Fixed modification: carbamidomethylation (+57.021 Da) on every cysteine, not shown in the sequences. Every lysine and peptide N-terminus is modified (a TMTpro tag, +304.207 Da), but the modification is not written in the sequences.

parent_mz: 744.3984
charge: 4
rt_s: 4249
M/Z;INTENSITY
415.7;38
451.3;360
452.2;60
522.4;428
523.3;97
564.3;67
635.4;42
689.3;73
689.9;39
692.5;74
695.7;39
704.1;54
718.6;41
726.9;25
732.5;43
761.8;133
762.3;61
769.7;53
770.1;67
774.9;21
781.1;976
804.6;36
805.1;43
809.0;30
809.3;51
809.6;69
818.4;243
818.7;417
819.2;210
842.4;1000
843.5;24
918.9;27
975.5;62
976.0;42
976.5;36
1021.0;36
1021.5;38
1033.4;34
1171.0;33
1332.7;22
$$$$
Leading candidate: HQAIVGNIGHFDNEIDM[Oxidation]AGLAK (90%)
Modifications: oxidation on M17
Theoretical neutral mass: 2973.5628 Da
Error: +0.6 ppm
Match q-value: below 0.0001
Protein: Adenosylhomocysteinase (ahcY, A0ABY3WS63)
Location: 344-365
Order taken from the database: H1-E14, D16-A18
Fragment ions: 451.3: y1; 452.2: y1 iso1; 522.4: y2; 523.3: y2 iso1; 635.4: y3; 692.5: y4; 761.8: b18+++; 781.1: b19+++; 818.7: b20+++; 842.4: b21+++; 918.9: b14++; 975.5: b15++

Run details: The sample originates from Streptomyces formicae. Cleaved with trypsin. The fragmentation method was CID, and the measurements were made on Orbitrap Eclipse. MS2 resolution: low (0.5 m/z tolerance).